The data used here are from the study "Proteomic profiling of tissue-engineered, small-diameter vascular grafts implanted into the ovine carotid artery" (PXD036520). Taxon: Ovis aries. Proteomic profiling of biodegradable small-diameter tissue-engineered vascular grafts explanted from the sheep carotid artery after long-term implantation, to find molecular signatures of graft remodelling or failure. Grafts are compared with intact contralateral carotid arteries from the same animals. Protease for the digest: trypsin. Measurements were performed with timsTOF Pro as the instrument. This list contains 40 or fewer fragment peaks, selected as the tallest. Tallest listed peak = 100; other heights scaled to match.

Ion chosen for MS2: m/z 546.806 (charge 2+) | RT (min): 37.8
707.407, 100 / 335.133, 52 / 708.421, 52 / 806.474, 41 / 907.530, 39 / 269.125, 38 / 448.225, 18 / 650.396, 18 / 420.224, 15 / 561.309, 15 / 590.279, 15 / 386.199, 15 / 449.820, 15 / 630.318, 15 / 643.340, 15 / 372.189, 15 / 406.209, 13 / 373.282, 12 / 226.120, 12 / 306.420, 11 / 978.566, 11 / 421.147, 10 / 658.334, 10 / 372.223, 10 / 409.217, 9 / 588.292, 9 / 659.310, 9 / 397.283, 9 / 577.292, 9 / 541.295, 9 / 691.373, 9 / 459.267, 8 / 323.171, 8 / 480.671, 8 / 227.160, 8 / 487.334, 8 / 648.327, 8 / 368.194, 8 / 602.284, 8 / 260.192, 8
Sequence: [Carbamyl]-AATVGYNILK (confidence 0.85); else anything else (confidence 0.15)
Mods: carbamylation on the N-terminus | Formula: C49H81N13O15 | Theoretical neutral mass: 1091.5975 Da | Share of listed intensity explained: 49% | Bonds covered: 7 of 9 | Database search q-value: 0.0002 | Stretches of unproven order: Y6-N7, L9-K10
Fragment assignments: 707.407 -> y6; 335.133 -> int(GYN); 806.474 -> y7; 907.530 -> y8; 269.125 -> b3-H2O; 650.396 -> y5; 386.199 -> b4; 373.282 -> y3; 978.566 -> y9; 368.194 -> b4-H2O; 260.192 -> y2